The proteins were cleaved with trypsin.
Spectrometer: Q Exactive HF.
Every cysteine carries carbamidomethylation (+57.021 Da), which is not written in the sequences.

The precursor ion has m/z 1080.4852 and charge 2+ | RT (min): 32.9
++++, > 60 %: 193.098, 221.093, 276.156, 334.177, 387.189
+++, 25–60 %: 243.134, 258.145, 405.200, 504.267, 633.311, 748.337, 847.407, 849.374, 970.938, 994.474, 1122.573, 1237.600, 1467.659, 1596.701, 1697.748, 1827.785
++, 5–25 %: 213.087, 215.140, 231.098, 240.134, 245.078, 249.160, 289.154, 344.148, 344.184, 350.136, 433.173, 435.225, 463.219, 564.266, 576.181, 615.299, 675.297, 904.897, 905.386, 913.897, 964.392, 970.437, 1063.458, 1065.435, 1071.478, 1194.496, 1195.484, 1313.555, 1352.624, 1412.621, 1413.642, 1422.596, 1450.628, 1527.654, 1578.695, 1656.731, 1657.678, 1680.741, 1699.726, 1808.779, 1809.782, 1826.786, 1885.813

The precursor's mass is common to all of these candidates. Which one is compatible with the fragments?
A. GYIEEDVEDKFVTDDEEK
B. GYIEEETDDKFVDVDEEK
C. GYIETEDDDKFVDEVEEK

Result: C, GYIETEDDDKFVDEVEEK.

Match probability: 99%
Interpreted peaks: b2 (221.09) | b3 (334.18) | a2 (193.10) | y2 (276.16) | y3-H2O (387.19) | y2-H2O (258.15) | y6 (748.34) | y5 (633.31) | y8 (994.47) | y3 (405.20) | int. IE (243.13) | y14 (1697.75) | y4 (504.27) | y7 (847.41) | y14 2+ (849.37) | y12 (1467.66) | y15 13C (1827.79) | y16 2+ 13C (970.94) | y10 (1237.60) | y13 (1596.70) | y9 (1122.57) | y11 (1352.62) | y15 (1826.79) | b4 (463.22) | y15 2+ (913.90) | y16 2+ (970.44) | b11 (1313.56) | y15-H2O 13C (1809.78) | int. ET (231.10) | b13 (1527.65) | y15-H2O 2+ (904.90) | y15-NH3 2+ (905.39) | y15-H2O (1808.78) | a4 (435.23) | int. IET (344.18) | b12 (1412.62) | int. ET-H2O (213.09) | int. ED (245.08) | b5 (564.27) | y12-NH3 (1450.63) | y13-H2O (1578.70) | y5-H2O (615.30) | int. IE-CO (215.14) | prec-H2O 2+ (1071.48) | int. VDE (344.15) | b6-H2O (675.30)